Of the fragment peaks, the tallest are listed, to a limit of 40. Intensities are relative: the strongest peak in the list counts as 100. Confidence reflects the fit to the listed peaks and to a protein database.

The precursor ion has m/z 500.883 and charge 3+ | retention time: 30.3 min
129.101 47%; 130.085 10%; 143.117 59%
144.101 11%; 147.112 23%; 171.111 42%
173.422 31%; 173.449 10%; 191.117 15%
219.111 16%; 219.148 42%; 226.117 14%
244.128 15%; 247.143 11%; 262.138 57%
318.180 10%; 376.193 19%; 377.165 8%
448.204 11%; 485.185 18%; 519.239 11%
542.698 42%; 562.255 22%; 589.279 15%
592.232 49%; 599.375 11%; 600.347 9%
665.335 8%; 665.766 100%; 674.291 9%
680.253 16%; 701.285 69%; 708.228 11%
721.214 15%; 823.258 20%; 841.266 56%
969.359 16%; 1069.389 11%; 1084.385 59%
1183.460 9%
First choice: VAFVDKC(+58.01)C(+58.01)AADDK [99%]
Chemical formula: C62H97N15O24S2 | Monoisotopic mass: 1499.6272 Da | Explained intensity: 81% | Cleavages seen: 12 of 12 | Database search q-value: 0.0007 | Protein's organism: Bos taurus | Termini: one end was not made by the enzyme
Fragment matches: 147.112 y1 +K, 262.138 y2 +D, 377.165 y3 +D, 448.204 y4 +A, 519.239 y5 +A, 680.253 y6 +C(+58.01), 841.266 y7 +C(+58.01), 969.359 y8 +K, 485.185 y8^2+, 1084.385 y9 +D, 542.698 y9^2+, 1183.460 y10 +V, 592.232 y10^2+, 665.766 y11^2+ +F, 701.285 y12^2+ +A, 171.111 b2 +VA, 318.180 b3 +F, 129.101 y1-H2O, 130.085 y1-NH3, 244.128 y2-H2O, 823.258 y7-H2O, 143.117 a2, 191.117 int. AF-CO, 219.111 int. AF, 219.148 int. FV-CO, 247.143 int. FV

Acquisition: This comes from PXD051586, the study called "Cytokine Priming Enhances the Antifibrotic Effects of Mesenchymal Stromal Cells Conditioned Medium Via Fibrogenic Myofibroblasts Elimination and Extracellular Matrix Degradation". The sample is from Homo sapiens. Sample details: strain: adipose-derived mesenchymal stromal cells; material: conditioned medium; treatment: none (resting); extract: proteins retained on 3 kDa filter. Proteins were cut into peptides with trypsin. Instrument | Orbitrap Fusion.